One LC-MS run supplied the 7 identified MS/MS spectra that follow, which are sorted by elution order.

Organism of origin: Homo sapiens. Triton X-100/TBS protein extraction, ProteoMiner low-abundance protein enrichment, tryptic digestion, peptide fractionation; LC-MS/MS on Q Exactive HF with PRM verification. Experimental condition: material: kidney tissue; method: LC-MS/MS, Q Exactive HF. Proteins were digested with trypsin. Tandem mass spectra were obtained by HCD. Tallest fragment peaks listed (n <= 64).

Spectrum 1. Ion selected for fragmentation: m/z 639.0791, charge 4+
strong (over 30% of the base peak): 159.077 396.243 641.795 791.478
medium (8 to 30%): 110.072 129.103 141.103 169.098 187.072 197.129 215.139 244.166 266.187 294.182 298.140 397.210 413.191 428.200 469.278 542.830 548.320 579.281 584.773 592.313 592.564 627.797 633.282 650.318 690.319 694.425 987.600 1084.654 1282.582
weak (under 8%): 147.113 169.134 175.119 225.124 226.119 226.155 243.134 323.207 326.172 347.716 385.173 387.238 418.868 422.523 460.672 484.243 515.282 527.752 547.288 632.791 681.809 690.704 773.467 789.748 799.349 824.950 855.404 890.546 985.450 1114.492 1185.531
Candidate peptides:
#1 DAPAESVAYHAQNNPPVPPKPQPK picked at isotope +1, 0.90
Assigned peaks: 791.478 (y7); 396.243 (y7 2+); 159.077 (a2); 542.830 (y10 2+); 694.425 (y6); 469.278 (y4); 987.600 (y9); 294.182 (PPV internal); 169.098 (AP internal); 592.313 (y22 4+); 129.103 (y1-H2O); 141.103 (AP-CO internal); 592.564 (y22 4+ isotope); 298.140 (PAE internal); 244.166 (y2); 187.072 (b2); 1084.654 (y10); 197.129 (PV internal); 110.072 (immonium H); 548.320 (PPKPQ internal); 890.546 (y8); 323.207 (PPK internal); 347.716 (y6 2+); 169.134 (PV-CO internal); 147.113 (y1); 226.155 (y2-H2O); 484.243 (PAESV internal); 226.119 (PQ internal); 385.173 (PAES internal); 824.950 (y15 2+)

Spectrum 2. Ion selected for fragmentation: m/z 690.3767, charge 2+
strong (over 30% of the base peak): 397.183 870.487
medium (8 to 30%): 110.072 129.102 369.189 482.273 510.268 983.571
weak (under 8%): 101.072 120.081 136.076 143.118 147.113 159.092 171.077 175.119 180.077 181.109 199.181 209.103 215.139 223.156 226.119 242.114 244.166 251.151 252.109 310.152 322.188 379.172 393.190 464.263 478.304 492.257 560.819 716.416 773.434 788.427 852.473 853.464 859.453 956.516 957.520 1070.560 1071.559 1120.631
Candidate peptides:
#1 STAHLPGPLLSMR, 0.99
Assigned peaks: 870.487 (y8); 397.183 (b4); 510.268 (b5); 110.072 (immonium H); 482.273 (a5); 983.571 (y9); 369.189 (a4); 251.151 (HL internal); 175.119 (y1); 223.156 (HL-CO internal); 773.434 (y7); 322.188 (AHL internal); 209.103 (AH internal); 492.257 (b5-H2O); 853.464 (y8-NH3); 379.172 (b4-H2O); 181.109 (AH-CO internal); 1120.631 (y10); 171.077 (b2-H2O); 716.416 (y6); 393.190 (y3); 478.304 (PGPLL internal); 852.473 (y8-H2O); 310.152 (TAH internal); 242.114 (b3-H2O); 560.819 (y10 2+)

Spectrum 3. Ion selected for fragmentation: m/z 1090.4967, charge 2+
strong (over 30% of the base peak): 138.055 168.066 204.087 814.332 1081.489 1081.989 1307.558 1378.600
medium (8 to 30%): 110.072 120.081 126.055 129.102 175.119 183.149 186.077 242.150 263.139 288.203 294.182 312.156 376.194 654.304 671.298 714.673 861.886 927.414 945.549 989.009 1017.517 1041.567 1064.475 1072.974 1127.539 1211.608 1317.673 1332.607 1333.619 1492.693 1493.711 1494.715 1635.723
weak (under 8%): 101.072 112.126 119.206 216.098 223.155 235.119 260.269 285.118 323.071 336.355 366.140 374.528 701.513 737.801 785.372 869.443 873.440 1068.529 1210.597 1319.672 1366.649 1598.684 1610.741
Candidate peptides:
#1 QSIESGSIAGGEHLC(+57.02)FMGSGR, 0.99
Assigned peaks: 1081.989 (prec-NH3 2+); 1081.489 (prec-H2O 2+); 1378.600 (y13); 1307.558 (y12); 814.332 (y7); 1064.475 (y9); 175.119 (y1); 120.081 (immonium F); 376.194 (y4); 927.414 (y8); 110.072 (immonium H); 654.304 (y6); 861.886 (y17 2+); 242.150 (IAG internal); 312.156 (b3-NH3); 671.298 (b7-H2O); 1635.723 (y16); 101.072 (a1); 785.372 (b8-NH3); 873.440 (b9); 1366.649 (b14); 216.098 (b2)

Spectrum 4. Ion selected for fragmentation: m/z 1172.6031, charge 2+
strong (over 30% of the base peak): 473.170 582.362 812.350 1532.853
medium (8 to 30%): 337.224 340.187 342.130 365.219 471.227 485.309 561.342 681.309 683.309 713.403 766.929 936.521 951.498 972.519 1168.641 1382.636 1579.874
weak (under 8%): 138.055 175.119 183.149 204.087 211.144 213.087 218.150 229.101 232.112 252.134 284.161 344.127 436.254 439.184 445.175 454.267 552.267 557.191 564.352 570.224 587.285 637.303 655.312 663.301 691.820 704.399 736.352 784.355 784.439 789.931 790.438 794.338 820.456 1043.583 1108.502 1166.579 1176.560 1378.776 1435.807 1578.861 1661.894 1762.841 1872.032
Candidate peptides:
#1 MPDEPLEPGPLPVSTAMPPGLAK, 0.99
Assigned peaks: 582.362 (y6); 1532.853 (y16); 812.350 (b7); 473.170 (b4); 1168.641 (y12); 766.929 (y16 2+); 340.187 (EPL internal); 342.130 (PDE internal); 681.309 (PDEPLE internal); 683.309 (b6); 365.219 (PGPL internal); 485.309 (y5); 713.403 (y7); 972.519 (y10); 561.342 (PGPLPV internal); 936.521 (y19 2+); 784.355 (a7); 344.127 (b3); 211.144 (PL internal); 552.267 (PDEPL internal); 445.175 (a4); 1435.807 (y15); 436.254 (PPGLA internal); 570.224 (b5); 183.149 (PL-CO internal); 1378.776 (y14); 655.312 (a6); 1176.560 (b11); 1872.032 (y19); 213.087 (PD internal); 1762.841 (b17); 218.150 (y2); 439.184 (PDEP internal); 784.439 (y8); 252.134 (PGP internal); 587.285 (PVSTAM internal); 1661.894 (y17); 794.338 (b7-H2O); 284.161 (PVS internal); 229.101 (b2)

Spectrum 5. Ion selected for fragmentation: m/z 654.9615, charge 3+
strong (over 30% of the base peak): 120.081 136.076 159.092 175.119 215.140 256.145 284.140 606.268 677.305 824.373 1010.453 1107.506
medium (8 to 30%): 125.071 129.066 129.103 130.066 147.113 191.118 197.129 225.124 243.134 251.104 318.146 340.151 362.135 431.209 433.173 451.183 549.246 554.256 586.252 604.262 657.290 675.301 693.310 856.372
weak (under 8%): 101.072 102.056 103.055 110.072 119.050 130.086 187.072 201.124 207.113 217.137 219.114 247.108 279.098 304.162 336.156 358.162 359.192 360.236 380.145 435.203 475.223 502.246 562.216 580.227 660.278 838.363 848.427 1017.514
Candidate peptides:
#1 EIDYTAYPWFAGNMER, 0.99
Assigned peaks: 824.373 (y7); 136.076 (immonium Y); 677.305 (y6); 120.081 (immonium F); 606.268 (y5); 284.140 (PW internal); 215.140 (a2); 159.092 (immonium W); 1107.506 (y9); 1010.453 (y8); 175.119 (y1); 256.145 (PW-CO internal); 554.256 (y9 2+); 362.135 (DYT-H2O internal); 675.301 (b6-H2O); 225.124 (b2-H2O); 340.151 (b3-H2O); 693.310 (b6); 251.104 (DY-CO internal); 604.262 (b5-H2O); 549.246 (y4); 191.118 (FA-CO internal); 431.209 (PWF internal); 243.134 (b2); 318.146 (YTA-H2O internal); 451.183 (DYTA internal); 129.066 (AG internal); 856.372 (b7); 102.056 (a1); 219.114 (FA internal); 336.156 (YTA internal); 838.363 (b7-H2O); 380.145 (DYT internal); 435.203 (y3); 101.072 (AG-CO internal); 279.098 (DY internal); 358.162 (b3); 660.278 (y6-NH3); 304.162 (y2); 502.246 (PWFA internal)

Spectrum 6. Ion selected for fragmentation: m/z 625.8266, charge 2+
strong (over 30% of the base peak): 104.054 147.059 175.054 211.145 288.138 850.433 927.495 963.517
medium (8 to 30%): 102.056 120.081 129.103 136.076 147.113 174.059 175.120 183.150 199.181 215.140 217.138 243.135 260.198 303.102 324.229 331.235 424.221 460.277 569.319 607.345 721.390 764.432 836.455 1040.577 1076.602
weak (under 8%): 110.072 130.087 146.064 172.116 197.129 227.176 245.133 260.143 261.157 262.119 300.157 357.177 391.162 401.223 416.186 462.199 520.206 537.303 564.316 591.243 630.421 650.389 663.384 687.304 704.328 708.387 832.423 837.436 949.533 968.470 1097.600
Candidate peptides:
#1 (+43.01)-MIIENFEALK, 0.99
Assigned peaks: 175.054 (b1); 963.517 (y8); 850.433 (y7); 288.138 (b2); 104.054 (immonium M); 147.059 (a1); 721.390 (y6); 120.081 (immonium F); 147.113 (y1); 1076.602 (y9); 331.235 (y3); 102.056 (immonium E); 199.181 (II-CO internal); 129.103 (y1-H2O); 215.140 (IE-CO internal); 260.198 (y2); 243.135 (IE internal); 607.345 (y5); 460.277 (y4); 130.087 (y1-NH3); 401.223 (b3); 832.423 (y7-H2O); 391.162 (ENF internal); 227.176 (II internal); 462.199 (NFEA internal); 260.143 (a2); 520.206 (ENFE internal); 357.177 (IEN internal); 262.119 (NF internal)

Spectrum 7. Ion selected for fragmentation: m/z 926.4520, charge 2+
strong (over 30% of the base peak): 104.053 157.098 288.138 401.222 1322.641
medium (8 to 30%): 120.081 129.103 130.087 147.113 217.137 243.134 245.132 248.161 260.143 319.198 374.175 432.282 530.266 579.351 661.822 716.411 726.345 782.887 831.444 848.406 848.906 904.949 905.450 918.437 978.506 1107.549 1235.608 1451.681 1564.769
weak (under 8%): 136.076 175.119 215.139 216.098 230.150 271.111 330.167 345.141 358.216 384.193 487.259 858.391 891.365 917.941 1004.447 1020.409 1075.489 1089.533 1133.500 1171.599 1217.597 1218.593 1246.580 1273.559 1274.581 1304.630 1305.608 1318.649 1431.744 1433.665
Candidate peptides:
#1 (+43.01)-LMLESQEFDHFLATK, 0.99
Assigned peaks: 288.138 (b2); 1322.641 (y11); 157.098 (b1); 401.222 (b3); 104.053 (immonium M); 129.103 (a1); 1451.681 (y12); 319.198 (y3); 248.161 (y2); 147.113 (y1); 716.411 (y6); 245.132 (ML internal); 978.506 (y8); 1107.549 (y9); 217.137 (ML-CO internal); 579.351 (y5); 243.134 (LE internal); 432.282 (y4); 374.175 (MLE internal); 848.906 (y14 2+ isotope); 530.266 (b4); 1564.769 (y13); 782.887 (y13 2+); 848.406 (y14 2+); 1235.608 (y10); 661.822 (y11 2+); 120.081 (immonium F); 260.143 (a2); 726.345 (y12 2+); 831.444 (y7); 918.437 (prec-NH3 2+ isotope); 130.087 (y1-NH3); 1433.665 (y12-H2O); 1218.593 (y10-NH3); 917.941 (prec-NH3 2+); 1089.533 (y9-H2O); 1004.447 (b8-NH3); 215.139 (LE-CO internal); 1304.630 (y11-H2O); 230.150 (y2-H2O); 1217.597 (y10-H2O); 216.098 (SQ internal); 345.141 (ESQ internal); 1305.608 (y11-NH3); 330.167 (LES internal); 1273.559 (b10)